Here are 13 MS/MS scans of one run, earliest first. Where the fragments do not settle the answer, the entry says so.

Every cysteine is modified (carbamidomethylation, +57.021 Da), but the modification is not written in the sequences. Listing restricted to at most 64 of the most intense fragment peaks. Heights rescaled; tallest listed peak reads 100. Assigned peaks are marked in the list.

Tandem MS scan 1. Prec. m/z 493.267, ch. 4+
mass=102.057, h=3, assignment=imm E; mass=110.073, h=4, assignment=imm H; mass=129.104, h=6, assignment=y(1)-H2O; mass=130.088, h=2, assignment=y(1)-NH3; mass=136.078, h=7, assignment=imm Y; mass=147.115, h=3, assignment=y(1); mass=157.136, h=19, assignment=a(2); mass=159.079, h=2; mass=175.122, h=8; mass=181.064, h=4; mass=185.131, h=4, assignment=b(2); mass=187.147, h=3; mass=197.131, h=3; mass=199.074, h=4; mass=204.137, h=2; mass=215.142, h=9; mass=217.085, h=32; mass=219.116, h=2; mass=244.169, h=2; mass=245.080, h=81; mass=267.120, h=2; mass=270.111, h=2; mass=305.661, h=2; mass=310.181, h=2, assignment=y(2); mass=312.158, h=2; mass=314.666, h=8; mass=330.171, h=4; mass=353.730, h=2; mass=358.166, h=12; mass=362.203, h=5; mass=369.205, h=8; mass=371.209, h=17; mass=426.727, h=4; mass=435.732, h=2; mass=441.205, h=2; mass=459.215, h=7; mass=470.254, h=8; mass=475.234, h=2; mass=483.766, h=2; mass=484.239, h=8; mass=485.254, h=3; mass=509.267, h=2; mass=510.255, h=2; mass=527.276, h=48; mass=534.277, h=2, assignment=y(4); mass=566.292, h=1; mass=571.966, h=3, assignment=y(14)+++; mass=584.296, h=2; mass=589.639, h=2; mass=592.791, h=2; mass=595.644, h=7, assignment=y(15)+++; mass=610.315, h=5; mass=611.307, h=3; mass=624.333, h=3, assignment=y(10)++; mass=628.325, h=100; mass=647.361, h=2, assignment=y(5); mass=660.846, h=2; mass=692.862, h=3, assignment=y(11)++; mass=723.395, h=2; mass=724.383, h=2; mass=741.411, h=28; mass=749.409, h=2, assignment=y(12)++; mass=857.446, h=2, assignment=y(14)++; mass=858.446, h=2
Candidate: ALASELHTNKEQLSHYK via the M+1 peak
Confidence in the match: 0.90
Theoretical neutral mass: 1968.0065 Da
Explained intensity: 14%

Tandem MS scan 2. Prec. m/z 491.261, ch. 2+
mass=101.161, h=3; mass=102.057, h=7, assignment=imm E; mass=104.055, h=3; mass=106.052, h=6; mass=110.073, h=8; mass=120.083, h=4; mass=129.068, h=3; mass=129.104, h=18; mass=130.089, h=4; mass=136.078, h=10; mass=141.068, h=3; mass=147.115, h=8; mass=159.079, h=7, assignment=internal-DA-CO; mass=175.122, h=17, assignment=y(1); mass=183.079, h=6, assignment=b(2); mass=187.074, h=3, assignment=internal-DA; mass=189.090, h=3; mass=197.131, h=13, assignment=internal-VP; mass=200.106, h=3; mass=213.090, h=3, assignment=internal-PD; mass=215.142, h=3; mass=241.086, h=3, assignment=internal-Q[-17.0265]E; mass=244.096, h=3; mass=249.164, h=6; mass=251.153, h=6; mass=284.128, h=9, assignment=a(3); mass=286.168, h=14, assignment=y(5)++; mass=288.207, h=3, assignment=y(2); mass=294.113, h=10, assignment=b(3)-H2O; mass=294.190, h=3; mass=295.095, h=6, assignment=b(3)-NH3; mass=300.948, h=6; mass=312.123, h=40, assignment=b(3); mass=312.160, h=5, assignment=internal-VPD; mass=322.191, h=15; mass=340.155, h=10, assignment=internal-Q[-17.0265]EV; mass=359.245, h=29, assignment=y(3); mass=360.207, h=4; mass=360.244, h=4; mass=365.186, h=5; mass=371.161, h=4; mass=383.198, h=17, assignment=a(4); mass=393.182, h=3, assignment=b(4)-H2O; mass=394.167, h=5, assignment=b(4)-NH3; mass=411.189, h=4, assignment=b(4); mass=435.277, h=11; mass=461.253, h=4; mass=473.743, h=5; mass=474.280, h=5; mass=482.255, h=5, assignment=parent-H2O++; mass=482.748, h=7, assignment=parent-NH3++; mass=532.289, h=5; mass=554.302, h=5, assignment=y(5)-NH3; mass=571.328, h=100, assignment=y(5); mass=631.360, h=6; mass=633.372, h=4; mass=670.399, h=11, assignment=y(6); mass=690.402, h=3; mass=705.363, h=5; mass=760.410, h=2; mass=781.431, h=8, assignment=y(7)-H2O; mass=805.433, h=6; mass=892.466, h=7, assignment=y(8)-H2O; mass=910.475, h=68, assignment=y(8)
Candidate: AQ[-17.0265]EVPDAIR
Confidence in the match: 0.75
Alternative assignments: another sequence or form, probability 0.25

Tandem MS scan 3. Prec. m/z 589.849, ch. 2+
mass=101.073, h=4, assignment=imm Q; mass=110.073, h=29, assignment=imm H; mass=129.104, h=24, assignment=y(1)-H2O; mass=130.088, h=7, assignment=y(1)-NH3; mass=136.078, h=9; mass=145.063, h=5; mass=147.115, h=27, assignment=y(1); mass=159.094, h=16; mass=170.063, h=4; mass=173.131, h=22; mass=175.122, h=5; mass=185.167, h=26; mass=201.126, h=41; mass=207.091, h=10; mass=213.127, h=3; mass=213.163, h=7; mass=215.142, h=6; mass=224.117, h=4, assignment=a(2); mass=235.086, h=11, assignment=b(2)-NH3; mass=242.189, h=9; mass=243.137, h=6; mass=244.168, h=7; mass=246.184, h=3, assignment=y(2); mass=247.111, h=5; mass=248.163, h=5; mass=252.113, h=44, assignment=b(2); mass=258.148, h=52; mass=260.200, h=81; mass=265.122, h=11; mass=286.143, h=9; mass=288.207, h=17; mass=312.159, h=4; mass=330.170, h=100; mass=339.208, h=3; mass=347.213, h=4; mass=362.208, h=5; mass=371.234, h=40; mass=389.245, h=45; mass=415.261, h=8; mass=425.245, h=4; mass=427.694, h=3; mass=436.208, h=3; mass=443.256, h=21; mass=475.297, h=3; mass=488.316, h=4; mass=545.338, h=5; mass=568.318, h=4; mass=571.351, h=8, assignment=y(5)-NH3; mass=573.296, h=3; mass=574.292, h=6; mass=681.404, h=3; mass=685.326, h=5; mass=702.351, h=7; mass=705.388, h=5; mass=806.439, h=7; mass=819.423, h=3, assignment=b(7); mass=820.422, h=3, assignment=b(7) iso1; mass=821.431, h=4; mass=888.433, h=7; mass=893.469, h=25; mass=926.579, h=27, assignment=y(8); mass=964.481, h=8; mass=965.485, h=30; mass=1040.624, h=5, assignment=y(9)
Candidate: HNPLQTQIVK via the M+1 peak
Confidence in the match: 0.99
Theoretical neutral mass: 1176.6615 Da
Explained intensity: 22%

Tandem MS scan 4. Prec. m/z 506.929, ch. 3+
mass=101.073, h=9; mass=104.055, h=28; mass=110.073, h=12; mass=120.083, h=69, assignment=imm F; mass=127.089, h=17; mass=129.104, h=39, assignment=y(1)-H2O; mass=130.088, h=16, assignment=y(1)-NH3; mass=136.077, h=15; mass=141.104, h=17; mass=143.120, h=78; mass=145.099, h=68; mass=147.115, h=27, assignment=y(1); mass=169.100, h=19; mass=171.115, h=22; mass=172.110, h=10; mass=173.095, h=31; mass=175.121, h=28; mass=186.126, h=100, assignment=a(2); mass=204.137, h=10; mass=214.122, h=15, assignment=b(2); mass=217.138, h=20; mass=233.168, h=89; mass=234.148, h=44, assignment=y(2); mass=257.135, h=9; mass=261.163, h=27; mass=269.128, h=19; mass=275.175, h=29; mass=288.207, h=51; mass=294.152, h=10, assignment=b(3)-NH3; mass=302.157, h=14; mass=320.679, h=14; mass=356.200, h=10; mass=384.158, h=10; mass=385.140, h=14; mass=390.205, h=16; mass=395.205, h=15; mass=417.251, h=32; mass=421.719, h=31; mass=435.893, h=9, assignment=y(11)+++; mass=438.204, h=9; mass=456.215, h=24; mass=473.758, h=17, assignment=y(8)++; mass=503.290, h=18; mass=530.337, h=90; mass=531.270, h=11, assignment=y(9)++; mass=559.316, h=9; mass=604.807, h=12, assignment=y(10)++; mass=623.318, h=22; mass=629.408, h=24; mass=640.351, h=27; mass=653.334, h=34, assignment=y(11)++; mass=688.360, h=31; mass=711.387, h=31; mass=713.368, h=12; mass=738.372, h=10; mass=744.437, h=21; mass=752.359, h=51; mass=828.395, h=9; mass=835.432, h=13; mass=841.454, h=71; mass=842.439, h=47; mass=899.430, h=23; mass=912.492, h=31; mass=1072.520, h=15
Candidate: NVPFN[+0.9840]NRVDLDSK
Confidence in the match: 0.80
Alternative assignments: NVPFNN[+0.9840]RVDLDSK, probability 0.10
The peaks do not settle the modification site.

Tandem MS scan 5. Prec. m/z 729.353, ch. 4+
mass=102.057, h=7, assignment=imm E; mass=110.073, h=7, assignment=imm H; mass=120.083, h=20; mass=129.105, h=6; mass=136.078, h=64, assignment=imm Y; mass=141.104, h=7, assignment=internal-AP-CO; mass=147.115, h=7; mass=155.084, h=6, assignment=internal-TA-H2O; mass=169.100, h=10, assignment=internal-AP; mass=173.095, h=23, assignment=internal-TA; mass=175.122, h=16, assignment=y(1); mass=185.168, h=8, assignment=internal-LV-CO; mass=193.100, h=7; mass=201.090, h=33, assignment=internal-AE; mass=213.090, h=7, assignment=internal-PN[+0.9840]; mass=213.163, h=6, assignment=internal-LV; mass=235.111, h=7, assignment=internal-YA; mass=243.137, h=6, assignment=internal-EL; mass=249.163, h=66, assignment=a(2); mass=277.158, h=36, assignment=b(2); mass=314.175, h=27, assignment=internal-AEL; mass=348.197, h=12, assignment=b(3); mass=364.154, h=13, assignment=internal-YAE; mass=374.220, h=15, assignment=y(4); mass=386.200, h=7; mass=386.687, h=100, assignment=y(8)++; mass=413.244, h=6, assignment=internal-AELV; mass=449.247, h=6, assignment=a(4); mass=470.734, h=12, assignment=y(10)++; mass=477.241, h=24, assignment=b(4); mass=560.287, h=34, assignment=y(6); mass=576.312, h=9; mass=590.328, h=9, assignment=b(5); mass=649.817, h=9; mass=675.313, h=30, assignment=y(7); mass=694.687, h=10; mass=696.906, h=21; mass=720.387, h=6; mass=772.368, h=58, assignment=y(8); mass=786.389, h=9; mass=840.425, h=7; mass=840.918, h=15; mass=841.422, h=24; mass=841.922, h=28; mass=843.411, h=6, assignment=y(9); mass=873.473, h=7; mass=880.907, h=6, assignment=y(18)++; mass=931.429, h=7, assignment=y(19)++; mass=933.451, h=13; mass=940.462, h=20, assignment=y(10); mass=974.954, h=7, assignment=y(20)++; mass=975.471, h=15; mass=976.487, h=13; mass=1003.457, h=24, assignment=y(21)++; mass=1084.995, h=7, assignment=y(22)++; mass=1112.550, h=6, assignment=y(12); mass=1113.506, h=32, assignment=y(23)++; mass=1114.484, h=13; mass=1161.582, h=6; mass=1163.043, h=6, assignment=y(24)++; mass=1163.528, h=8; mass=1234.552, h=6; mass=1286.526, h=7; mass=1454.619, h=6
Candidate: IYAELVGYGSTGDAHHMTAPAPN[+0.9840]GEGAAR
Confidence in the match: 0.99
Theoretical neutral mass: 2913.3352 Da
Explained intensity: 74%

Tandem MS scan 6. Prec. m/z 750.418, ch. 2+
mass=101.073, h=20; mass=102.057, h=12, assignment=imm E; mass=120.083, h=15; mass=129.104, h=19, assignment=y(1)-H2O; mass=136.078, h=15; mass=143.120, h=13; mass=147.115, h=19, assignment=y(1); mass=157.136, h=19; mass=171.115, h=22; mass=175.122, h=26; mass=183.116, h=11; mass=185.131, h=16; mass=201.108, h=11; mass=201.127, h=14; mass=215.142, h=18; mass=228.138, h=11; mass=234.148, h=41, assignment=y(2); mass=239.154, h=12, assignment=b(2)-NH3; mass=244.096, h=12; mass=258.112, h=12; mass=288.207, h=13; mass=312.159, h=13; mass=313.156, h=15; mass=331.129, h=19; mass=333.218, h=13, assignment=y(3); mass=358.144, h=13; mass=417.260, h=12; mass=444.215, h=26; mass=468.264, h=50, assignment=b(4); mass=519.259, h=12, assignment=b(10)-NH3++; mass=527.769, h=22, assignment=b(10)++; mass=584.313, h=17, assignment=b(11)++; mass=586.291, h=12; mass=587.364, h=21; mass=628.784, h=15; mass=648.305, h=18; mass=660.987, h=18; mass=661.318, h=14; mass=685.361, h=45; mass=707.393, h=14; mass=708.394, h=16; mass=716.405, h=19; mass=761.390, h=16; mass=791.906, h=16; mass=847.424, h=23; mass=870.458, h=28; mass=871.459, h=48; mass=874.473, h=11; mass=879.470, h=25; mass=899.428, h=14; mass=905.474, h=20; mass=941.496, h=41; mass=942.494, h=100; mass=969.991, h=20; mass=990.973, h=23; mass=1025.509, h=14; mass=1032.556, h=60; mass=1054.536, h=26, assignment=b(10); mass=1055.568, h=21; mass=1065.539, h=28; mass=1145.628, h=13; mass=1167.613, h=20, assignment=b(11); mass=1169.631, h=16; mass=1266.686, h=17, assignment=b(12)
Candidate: VRPN[+0.9840]GESLAELVSK
Confidence in the match: 0.75
Alternative assignments: another sequence or form, probability 0.25

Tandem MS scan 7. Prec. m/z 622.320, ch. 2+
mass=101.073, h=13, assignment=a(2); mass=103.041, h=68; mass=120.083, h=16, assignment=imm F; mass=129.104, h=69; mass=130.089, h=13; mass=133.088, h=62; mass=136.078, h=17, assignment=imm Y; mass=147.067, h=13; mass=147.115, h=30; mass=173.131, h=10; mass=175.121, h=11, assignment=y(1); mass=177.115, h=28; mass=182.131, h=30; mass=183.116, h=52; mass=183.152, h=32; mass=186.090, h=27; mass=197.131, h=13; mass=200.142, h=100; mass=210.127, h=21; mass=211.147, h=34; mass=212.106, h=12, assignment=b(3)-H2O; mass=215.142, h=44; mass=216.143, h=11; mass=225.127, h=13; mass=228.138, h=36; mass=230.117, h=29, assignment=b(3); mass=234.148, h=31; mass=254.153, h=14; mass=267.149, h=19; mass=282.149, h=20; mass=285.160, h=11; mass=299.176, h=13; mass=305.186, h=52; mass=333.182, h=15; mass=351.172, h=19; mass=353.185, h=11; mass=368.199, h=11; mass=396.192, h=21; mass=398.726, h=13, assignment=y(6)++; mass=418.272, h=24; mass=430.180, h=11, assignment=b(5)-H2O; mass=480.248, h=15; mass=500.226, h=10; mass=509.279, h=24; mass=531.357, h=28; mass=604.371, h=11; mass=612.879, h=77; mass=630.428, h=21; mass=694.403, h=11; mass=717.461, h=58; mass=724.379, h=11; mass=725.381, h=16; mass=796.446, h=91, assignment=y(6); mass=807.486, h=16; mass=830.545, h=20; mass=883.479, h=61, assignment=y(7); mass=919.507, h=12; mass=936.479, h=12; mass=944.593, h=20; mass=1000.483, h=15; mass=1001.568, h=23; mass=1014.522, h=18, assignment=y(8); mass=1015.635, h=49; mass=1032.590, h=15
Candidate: AGTMSPYTFLR
Confidence in the match: 0.80
Alternative assignments: another sequence or form, probability 0.20

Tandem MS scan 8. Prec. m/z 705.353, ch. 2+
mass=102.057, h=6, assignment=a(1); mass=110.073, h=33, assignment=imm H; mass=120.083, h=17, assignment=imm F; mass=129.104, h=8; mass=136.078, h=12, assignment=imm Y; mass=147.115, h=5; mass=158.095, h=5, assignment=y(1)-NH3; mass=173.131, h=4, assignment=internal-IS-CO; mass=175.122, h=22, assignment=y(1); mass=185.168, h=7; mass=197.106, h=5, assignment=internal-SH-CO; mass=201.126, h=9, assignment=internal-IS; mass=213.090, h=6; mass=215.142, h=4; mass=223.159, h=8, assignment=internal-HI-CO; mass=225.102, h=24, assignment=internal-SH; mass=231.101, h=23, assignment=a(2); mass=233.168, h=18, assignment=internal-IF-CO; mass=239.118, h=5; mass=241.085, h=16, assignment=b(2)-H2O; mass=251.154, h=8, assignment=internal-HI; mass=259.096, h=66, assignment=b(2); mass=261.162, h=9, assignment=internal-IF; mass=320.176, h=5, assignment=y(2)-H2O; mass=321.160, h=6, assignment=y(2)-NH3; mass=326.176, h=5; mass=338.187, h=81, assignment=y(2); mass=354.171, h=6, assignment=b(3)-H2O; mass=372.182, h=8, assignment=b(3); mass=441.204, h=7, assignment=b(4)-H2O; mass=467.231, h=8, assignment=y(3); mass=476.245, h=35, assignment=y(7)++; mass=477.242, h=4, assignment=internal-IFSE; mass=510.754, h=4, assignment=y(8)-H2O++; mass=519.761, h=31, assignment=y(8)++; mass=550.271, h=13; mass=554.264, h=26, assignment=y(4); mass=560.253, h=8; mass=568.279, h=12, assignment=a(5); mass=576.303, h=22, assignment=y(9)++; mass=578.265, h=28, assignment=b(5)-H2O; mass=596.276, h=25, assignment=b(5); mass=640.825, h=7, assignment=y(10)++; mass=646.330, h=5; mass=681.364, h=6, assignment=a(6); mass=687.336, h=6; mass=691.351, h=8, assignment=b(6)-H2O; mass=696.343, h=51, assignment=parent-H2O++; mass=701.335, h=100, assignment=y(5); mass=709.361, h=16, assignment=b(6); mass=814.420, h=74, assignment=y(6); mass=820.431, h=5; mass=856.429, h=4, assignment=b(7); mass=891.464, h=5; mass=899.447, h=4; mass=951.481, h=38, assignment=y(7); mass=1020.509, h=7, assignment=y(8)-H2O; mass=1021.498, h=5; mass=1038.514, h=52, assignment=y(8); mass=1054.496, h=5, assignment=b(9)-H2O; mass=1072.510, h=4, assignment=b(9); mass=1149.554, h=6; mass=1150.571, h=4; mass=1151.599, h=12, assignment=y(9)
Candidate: EEISHIFSEYR
Confidence in the match: 0.99
Theoretical neutral mass: 1408.6623 Da
Explained intensity: 91%

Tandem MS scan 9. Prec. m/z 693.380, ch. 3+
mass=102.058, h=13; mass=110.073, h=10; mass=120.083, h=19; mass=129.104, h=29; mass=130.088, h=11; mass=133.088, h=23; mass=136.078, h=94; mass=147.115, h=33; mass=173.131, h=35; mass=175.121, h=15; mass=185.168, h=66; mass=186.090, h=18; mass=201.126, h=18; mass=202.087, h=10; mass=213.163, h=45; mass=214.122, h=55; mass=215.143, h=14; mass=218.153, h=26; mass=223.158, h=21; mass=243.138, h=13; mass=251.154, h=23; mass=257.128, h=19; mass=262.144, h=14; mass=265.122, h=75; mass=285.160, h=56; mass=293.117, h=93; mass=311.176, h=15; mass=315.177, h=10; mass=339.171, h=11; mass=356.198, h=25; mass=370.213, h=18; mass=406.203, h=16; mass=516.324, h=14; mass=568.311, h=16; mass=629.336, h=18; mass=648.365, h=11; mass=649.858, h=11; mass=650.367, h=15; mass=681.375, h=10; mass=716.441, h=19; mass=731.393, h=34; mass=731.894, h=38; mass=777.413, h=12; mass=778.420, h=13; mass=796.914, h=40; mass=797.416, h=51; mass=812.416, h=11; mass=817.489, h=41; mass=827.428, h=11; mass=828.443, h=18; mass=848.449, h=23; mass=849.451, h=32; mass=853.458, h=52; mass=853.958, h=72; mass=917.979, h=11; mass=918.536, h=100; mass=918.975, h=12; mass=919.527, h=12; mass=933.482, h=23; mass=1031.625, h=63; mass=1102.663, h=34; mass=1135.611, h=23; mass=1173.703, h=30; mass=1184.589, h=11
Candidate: none found

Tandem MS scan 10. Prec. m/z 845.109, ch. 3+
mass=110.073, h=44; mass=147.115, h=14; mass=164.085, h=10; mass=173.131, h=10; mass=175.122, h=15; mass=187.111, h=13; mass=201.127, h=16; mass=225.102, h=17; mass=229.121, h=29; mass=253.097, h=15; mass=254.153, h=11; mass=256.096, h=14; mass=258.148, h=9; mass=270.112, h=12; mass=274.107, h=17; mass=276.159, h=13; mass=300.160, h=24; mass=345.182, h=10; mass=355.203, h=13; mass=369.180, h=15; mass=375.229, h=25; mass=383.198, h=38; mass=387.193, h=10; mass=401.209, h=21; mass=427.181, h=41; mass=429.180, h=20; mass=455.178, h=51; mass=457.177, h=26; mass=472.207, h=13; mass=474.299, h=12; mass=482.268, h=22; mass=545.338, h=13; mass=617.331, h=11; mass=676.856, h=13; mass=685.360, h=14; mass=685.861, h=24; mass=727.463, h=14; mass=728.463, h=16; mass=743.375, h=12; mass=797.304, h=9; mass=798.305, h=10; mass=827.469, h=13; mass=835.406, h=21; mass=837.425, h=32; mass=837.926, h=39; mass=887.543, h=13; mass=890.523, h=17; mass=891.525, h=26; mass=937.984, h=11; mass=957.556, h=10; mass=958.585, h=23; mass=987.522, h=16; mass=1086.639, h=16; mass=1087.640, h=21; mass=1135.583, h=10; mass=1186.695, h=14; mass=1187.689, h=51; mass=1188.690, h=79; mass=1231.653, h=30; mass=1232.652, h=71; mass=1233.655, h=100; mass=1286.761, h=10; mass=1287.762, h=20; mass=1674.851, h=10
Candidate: unidentified

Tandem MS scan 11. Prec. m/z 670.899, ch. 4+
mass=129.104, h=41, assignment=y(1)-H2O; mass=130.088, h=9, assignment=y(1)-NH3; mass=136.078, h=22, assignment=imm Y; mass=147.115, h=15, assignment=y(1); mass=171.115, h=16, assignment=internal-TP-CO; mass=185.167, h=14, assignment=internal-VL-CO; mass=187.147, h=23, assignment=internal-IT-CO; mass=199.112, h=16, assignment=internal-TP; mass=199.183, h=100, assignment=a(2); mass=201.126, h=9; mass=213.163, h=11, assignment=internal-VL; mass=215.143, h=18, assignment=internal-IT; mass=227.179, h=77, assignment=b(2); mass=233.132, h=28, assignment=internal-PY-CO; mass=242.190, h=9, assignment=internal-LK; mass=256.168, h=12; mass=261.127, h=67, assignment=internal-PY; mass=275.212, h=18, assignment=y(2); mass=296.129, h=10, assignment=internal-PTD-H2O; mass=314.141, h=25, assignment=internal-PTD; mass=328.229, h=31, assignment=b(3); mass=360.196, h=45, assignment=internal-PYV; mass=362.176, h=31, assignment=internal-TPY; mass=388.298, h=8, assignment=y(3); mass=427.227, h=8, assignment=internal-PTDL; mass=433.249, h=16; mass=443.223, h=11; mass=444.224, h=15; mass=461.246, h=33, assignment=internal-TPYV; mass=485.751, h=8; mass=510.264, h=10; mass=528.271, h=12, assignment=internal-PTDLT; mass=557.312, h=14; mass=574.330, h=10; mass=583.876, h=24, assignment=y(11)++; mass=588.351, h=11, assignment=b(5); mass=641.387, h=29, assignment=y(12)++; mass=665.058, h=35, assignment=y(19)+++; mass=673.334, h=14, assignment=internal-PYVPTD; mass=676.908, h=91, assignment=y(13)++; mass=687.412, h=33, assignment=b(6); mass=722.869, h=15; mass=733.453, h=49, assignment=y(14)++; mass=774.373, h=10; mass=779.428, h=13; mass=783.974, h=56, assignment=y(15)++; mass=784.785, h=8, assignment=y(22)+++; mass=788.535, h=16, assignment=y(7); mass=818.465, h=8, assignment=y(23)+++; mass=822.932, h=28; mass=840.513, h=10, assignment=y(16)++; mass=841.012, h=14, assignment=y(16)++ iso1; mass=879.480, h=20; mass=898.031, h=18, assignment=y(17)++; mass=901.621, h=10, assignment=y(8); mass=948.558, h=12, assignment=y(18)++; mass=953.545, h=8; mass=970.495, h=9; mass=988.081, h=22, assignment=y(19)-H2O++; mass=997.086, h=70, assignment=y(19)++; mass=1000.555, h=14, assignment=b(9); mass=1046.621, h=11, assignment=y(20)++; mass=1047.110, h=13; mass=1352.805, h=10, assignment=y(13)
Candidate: LITPYVPTDLTIADAGHLTSVLLKK via the M+1 peak
Confidence in the match: 0.99
Theoretical neutral mass: 2678.5259 Da
Explained intensity: 85%

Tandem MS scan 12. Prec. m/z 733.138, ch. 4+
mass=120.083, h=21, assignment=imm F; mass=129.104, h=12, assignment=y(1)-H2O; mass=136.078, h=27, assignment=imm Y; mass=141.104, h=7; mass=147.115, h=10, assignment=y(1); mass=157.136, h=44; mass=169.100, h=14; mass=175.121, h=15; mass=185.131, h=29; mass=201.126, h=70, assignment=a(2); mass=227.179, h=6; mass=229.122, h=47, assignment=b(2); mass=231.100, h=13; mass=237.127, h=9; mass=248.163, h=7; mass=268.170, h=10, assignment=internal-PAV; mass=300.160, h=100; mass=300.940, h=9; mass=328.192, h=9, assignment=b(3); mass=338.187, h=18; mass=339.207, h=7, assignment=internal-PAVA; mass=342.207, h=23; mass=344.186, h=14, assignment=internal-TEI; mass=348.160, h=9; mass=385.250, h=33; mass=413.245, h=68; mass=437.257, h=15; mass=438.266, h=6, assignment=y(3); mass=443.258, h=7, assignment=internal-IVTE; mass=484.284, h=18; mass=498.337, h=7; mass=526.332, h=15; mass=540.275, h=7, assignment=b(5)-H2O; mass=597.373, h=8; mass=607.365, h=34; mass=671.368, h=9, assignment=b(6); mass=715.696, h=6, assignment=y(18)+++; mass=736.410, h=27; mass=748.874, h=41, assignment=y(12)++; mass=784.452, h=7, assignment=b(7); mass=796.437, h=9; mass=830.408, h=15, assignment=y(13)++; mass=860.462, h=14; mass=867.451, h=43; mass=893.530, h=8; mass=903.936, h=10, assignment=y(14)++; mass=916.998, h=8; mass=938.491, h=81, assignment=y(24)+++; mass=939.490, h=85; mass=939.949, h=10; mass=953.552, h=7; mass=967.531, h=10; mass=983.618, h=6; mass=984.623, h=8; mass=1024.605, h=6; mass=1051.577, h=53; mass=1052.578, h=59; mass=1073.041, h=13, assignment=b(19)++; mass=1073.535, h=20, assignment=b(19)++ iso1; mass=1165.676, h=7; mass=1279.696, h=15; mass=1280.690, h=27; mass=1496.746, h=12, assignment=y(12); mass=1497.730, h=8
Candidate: DIVTEILPAVAFYPAEDYHQAFYKK via the M+1 peak
Confidence in the match: 0.90
Theoretical neutral mass: 2927.4745 Da
Explained intensity: 34%

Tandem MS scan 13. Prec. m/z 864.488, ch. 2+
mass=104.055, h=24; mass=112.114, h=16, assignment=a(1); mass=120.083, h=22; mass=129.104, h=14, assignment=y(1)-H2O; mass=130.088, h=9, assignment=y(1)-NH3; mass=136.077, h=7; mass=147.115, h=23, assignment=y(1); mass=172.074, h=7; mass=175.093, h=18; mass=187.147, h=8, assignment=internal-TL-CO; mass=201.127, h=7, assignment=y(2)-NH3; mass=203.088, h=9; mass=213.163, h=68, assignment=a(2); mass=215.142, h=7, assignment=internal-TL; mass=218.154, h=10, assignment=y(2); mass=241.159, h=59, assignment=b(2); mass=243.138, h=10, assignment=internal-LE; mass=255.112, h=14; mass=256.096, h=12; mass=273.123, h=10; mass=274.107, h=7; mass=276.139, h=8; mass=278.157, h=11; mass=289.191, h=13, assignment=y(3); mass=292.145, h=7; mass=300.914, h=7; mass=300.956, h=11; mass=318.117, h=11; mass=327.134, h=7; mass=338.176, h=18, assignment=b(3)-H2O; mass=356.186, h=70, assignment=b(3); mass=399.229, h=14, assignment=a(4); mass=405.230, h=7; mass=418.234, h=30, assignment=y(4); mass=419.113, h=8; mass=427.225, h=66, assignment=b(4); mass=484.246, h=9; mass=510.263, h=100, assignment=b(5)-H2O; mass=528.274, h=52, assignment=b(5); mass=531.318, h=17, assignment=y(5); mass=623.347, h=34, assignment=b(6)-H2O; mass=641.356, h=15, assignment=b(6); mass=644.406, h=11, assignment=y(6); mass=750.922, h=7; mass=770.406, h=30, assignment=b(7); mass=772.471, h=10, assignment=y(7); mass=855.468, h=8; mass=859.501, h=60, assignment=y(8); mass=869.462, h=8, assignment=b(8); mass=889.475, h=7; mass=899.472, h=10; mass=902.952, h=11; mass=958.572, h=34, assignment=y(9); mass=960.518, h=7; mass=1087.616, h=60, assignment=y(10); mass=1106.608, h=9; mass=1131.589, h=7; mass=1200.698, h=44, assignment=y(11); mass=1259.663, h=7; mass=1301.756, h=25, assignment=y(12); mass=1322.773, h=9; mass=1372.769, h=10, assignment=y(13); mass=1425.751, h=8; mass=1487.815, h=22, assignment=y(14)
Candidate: [+26.0157]-ITDATLEVSQLIEAAK
Confidence in the match: 0.85
Alternative assignments: another sequence or form, probability 0.15
Theoretical neutral mass: 1726.9353 Da
Explained intensity: 76%

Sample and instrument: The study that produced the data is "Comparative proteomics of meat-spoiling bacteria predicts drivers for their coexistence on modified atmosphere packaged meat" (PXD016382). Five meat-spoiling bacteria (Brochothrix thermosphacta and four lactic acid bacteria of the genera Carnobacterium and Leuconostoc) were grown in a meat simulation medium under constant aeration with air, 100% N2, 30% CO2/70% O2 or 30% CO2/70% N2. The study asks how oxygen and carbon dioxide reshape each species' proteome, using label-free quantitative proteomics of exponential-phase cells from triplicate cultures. Recorded for this sample: material: bacterial cells; medium: meat simulation medium; time: exponential growth phase. Protein cleavage by trypsin. Acquisition details: instrument Q Exactive HF-X, fragmentation HCD.